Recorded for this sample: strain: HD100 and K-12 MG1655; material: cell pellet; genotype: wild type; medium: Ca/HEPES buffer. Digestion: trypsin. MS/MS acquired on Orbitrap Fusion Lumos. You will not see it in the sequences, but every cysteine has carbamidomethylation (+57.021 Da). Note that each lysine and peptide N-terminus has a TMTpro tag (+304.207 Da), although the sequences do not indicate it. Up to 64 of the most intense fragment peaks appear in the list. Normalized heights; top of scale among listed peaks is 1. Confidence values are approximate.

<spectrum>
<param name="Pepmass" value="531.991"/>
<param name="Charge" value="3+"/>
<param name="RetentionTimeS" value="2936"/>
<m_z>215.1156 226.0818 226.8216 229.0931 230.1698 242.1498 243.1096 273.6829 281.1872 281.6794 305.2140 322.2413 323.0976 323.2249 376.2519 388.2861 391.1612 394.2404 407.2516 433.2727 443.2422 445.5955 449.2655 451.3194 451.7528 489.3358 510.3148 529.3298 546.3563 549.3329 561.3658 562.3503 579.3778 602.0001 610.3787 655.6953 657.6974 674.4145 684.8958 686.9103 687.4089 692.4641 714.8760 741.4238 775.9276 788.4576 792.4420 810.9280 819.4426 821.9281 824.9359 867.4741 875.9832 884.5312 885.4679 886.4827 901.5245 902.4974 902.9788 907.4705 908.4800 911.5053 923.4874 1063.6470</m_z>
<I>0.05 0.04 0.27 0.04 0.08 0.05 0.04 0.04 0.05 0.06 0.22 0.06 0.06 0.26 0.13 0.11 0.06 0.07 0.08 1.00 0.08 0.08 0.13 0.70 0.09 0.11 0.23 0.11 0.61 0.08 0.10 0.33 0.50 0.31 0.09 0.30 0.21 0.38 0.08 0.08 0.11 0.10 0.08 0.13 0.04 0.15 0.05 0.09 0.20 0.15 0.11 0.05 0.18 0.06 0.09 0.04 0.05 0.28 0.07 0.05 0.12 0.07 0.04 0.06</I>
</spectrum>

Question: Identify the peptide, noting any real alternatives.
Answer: QLQNNLQK
How sure: very strong, 99%

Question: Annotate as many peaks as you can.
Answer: 215.12 int(QN-CO); 229.09 int(NN); 242.15 int(LQ); 243.11 int(QN); 281.68 y2-NH3++; 305.21 intact tag; 433.27 b1+; 451.32 y1+; 529.33 b2-NH3+; 546.36 b2+; 561.37 y2-H2O+; 562.35 y2-NH3+; 579.38 y2+; 674.41 b3+; 692.46 y3+; 788.46 b4+; 885.47 b5-NH3+; 902.50 b5+

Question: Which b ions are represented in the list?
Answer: b1, b2, b3, b4 and b5.

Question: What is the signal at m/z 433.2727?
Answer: m/z: 433.2727 | Ion: b1+ | Description: the first residue (Q), charge 1+

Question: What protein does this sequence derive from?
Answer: Uncharacterized protein (Bd1324, Q6MND4), residues 38 to 45.

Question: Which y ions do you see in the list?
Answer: y1, y2 and y3.